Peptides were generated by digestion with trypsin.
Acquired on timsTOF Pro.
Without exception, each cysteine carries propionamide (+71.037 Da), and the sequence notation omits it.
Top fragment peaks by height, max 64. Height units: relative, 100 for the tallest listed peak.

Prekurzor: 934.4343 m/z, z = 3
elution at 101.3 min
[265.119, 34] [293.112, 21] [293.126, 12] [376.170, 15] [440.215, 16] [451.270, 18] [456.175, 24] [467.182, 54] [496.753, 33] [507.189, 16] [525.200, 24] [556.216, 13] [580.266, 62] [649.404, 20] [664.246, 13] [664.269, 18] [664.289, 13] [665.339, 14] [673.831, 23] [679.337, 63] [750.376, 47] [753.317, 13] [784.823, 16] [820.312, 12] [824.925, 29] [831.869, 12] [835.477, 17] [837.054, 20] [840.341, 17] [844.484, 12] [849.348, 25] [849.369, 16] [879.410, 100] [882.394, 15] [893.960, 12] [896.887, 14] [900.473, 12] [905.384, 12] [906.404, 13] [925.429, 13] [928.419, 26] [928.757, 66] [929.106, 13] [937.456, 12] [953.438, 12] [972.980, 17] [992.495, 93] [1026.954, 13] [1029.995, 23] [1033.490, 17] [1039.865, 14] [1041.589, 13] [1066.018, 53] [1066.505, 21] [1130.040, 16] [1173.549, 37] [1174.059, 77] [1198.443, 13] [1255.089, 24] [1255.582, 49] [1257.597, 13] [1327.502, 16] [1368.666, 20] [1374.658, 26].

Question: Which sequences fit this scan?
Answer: EYYSEADASHCIQQILEAVLHCH
Est. probability: 0.99

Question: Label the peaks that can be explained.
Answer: a2 = 265.119, b2 = 293.112, y7^2 = 440.215, b3 = 456.175, y3 = 467.182, y8^2 = 496.753, b4-H2O = 525.200, y4 = 580.266, b11^2 = 664.246, y5 = 679.337, y6 = 750.376, b13^2 = 784.823, y13^2 = 824.925, y21^3 = 837.054, b14-NH3^2 = 840.341, y7 = 879.410, b15-NH3^2 = 896.887, b15^2 = 905.384, p-H2O^3 = 928.419, p-NH3^3 = 928.757, b16-NH3^2 = 953.438, y8 = 992.495, y17^2 = 1029.995, y19^2 = 1130.040, y20^2 = 1173.549, y20^2+i = 1174.059, y21^2 = 1255.089, y21^2+i = 1255.582, b11 = 1327.502